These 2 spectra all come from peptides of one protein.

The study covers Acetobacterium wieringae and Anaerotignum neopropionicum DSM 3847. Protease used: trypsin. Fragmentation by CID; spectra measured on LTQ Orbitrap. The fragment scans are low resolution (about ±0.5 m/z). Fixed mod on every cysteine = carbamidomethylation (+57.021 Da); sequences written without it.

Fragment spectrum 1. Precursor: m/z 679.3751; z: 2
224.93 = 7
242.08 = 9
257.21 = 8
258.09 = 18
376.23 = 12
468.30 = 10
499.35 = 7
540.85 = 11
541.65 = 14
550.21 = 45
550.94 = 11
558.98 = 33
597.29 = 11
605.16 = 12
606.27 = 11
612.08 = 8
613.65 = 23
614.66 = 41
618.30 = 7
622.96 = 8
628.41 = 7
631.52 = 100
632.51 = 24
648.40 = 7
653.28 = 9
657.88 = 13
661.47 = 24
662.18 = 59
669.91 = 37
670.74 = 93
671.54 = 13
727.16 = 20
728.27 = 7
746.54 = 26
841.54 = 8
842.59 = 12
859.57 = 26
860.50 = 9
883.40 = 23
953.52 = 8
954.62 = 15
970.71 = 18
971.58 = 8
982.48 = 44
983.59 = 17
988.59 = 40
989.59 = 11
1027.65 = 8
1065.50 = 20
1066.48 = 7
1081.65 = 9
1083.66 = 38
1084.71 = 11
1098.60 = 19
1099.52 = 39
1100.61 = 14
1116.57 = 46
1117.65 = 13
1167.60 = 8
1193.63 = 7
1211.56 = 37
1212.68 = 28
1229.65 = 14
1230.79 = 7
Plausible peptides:
- LQQEIDRVTQK	99%
Identified fragments: b2-NH3 at 224.93, b2 at 242.08, y2-H2O at 257.21, y2-NH3 at 258.09, y3 at 376.23, b4 at 499.35, y9 2+ at 558.98, y10 2+ at 622.96, y5 at 631.52, y5 isotope at 632.51, precursor-H2O 2+ at 670.74, y6 at 746.54, y7-H2O at 841.54, y7 at 859.57, y7 isotope at 860.50, b7 at 883.40, b8 at 982.48, b8 isotope at 983.59, y8 at 988.59, y8 isotope at 989.59, b9-H2O at 1065.50, b9 at 1083.66, b9 isotope at 1084.71, y9-H2O at 1098.60, y9 at 1116.57, y9 isotope at 1117.65, b10-H2O at 1193.63, b10 at 1211.56, b10 isotope at 1212.68

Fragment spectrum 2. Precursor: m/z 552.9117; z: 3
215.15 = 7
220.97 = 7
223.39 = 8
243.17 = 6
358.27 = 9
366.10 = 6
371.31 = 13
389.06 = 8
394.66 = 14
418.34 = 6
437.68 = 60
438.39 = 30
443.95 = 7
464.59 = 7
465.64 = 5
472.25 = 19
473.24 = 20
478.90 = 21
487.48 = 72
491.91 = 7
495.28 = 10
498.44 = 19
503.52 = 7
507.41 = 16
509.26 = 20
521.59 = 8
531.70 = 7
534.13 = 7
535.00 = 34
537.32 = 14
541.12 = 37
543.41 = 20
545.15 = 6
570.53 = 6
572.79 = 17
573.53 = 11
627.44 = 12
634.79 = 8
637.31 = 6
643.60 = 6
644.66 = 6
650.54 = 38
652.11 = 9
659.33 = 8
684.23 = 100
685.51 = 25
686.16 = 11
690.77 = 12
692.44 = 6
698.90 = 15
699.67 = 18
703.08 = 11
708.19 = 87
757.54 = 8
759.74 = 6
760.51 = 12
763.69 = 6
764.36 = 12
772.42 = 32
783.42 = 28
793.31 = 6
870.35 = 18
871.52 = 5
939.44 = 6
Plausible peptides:
- IEDHQHNVGECYR	99%
Identified fragments: a2 at 215.15, b2 at 243.17, b3 at 358.27, b7 2+ at 437.68, b8 2+ at 487.48, b4 at 495.28, y3 at 498.44, y4 at 627.44, y10 2+ at 650.54, y5 at 684.23, y11 2+ at 708.19, b6 at 760.51, y12 2+ at 772.42, y6 at 783.42

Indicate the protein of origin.
Valine--tRNA ligase (valS, A0ABY6HJ59, Acetobacterium wieringae).

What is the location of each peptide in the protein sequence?
IEDHQHNVGECYR (337-349), LQQEIDRVTQK (831-841).

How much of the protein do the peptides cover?
3% (24 of 882 residues).